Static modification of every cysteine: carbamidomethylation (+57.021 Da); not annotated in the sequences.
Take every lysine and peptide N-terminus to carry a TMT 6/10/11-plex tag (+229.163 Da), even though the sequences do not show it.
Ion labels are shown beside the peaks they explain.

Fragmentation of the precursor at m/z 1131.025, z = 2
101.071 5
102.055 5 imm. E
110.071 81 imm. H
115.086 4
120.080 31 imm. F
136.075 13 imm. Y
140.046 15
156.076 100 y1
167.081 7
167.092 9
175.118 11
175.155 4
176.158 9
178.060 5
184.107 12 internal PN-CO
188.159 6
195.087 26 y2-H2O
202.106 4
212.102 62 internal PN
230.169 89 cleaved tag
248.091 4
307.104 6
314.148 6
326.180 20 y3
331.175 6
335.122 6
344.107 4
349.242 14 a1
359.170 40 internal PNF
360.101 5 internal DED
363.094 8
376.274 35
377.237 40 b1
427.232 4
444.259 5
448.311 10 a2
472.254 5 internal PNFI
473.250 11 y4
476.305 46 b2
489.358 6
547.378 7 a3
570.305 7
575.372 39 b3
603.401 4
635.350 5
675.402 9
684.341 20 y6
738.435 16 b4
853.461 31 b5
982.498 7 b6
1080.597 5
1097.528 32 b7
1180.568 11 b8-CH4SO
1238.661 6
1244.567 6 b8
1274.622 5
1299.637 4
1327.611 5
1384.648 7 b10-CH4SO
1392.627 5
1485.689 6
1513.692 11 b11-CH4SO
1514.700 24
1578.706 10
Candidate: FVVYDEDM(+15.99)FGEPNFIGH - 99%
Molecular formula: C102[13C]4H146N21[15N]O31S
Calculated mass: 2260.0350 Da
Share of listed intensity explained: 75%
Bond coverage: 12 of 16
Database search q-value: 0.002
Protein: Phosphoinositide phospholipase C (NEMVEDRAFT_v1g124290, A7SMY6)
Precursor neutral mass: 2260.035 Da
Stretches of unproven order: F9-E11, P12-N13, I15-G16

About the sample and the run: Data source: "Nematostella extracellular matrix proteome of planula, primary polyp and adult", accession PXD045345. Derived from Nematostella vectensis. Experimental condition: material: decellularized mesoglea (extracellular matrix). Peptides were generated by digestion with trypsin. The instrument used was Q Exactive.